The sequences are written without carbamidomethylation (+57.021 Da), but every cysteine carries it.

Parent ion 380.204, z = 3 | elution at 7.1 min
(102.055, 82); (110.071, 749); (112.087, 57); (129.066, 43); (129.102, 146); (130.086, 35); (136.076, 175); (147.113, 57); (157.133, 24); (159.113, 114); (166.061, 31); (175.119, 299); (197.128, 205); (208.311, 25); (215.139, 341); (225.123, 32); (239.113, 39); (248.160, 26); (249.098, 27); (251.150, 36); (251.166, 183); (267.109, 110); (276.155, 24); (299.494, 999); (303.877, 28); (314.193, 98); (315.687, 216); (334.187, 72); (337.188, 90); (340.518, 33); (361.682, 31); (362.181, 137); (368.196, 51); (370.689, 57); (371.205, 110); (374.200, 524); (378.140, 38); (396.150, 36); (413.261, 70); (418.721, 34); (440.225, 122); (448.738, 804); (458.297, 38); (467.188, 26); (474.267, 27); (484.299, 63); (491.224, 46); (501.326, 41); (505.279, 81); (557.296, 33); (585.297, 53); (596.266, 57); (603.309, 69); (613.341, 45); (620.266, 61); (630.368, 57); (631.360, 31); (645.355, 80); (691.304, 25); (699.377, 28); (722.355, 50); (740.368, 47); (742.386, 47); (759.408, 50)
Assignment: ELHEEAVRR
How sure: almost certain
PTMs: none
Formula: C47H79N17O16
Theoretical neutral mass: 1137.5891 Da
Matched intensity: 77%
Backbone bonds with an ion: 6 of 8
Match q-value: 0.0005
Taxon: Homo sapiens
Observed mass: 1137.590 Da
Residues the ladder does not order: A6-R8
Assigned peaks:
  102.055 a1
  110.071 immonium H
  112.087 immonium R-NH3
  175.119 y1
  215.139 a2
  225.123 b2-H2O
  239.113 int HE-CO
  249.098 int HE-H2O
  251.150 int LH
  251.166 y4²⁺
  267.109 int HE
  299.494 y7³⁺
  314.193 y2-NH3
  315.687 y5²⁺
  337.188 y8³⁺
  362.181 b3-H2O
  371.205 y6-H2O²⁺
  374.200 p-H2O³⁺
  378.140 int HEE-H2O
  396.150 int HEE
  413.261 y3-NH3
  440.225 y7-NH3²⁺
  448.738 y7²⁺
  467.188 int HEEA
  484.299 y4-NH3
  491.224 b4-H2O
  501.326 y4
  505.279 y8²⁺
  613.341 y5-NH3
  620.266 b5-H2O
  630.368 y5
  691.304 b6-H2O
  742.386 y6-NH3
  759.408 y6

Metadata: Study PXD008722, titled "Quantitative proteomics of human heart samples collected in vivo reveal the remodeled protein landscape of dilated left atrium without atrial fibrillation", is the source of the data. Sample species: Homo sapiens. Sample details: material: right atrium biopsy; clinical group: mitral valve regurgitation; fraction: 9. The sample was digested using trypsin. Note that the data were acquired on Q Exactive with HCD fragmentation.